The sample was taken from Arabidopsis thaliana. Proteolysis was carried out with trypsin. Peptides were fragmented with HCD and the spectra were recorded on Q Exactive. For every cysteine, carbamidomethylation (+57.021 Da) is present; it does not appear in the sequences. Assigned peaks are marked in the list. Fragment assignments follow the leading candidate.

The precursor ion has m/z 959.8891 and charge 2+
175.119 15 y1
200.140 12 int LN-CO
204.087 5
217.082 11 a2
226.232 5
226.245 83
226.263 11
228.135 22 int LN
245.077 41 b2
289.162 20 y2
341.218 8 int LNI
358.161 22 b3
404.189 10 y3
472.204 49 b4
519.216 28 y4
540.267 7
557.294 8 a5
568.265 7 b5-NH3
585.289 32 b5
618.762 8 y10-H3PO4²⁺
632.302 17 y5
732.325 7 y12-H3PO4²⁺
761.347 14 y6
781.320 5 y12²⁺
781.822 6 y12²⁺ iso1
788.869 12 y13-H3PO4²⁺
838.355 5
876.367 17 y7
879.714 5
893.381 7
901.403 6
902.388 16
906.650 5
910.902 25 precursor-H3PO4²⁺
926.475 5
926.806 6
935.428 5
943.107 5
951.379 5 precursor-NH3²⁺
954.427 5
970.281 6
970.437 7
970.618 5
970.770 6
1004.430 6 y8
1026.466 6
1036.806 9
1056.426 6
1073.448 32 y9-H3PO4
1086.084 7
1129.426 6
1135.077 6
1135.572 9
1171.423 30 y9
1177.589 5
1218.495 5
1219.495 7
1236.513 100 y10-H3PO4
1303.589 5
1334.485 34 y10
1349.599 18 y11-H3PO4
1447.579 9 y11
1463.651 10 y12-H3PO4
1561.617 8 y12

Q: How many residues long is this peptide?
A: 15 amino acid residues.

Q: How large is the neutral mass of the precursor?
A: 1917.764 Da, where the mass equals 2 times (m/z − 1.00728).

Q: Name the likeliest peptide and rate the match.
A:
* DELNIYS[Phospho]QDELDDNR, 99%